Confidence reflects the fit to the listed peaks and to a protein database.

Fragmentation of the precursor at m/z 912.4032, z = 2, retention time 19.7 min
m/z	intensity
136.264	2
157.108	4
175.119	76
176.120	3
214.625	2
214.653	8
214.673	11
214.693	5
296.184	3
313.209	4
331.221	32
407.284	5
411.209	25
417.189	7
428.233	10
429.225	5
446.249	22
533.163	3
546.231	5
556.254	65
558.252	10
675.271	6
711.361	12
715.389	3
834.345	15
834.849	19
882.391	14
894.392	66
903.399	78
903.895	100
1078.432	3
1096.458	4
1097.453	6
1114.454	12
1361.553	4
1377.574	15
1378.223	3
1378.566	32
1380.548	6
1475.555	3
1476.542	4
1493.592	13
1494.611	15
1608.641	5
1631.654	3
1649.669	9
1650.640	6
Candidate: RMEEEQHHWDDRR
Reliability: 99%
Calculated monoisotopic mass: 1822.7918 Da | Taxon: Mus musculus | Neutral mass: 1822.792 Da | Stretches of unproven order: M2-E3, Q6-D10
Fragment assignments: y1-H2O at 157.108, y1 at 175.119, y1 M+1 at 176.120, y2-H2O at 313.209, y2 at 331.221, b3 at 417.189, y3-H2O at 428.233, y3-NH3 at 429.225, y3 at 446.249, b4 at 546.231, b5 at 675.271, y12^2 at 834.345, y12^2 M+1 at 834.849, parent-H2O^2 at 903.399, parent-NH3^2 at 903.895, b10-NH3 at 1361.553, b10 at 1378.566, b11-H2O at 1475.555, b11-NH3 at 1476.542, b11 at 1493.592, b12-H2O at 1631.654, b12 at 1649.669, y12-NH3 at 1650.640

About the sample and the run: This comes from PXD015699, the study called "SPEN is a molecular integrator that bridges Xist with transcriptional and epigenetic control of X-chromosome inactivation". The biological material was derived from Mus musculus. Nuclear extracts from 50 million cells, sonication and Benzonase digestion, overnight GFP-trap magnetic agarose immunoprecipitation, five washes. The sample: material: nuclear extract; extract: GFP-trap immunoprecipitate. The proteins underwent trypsin digestion. MS2 spectra: HCD, acquired on Q Exactive HF-X.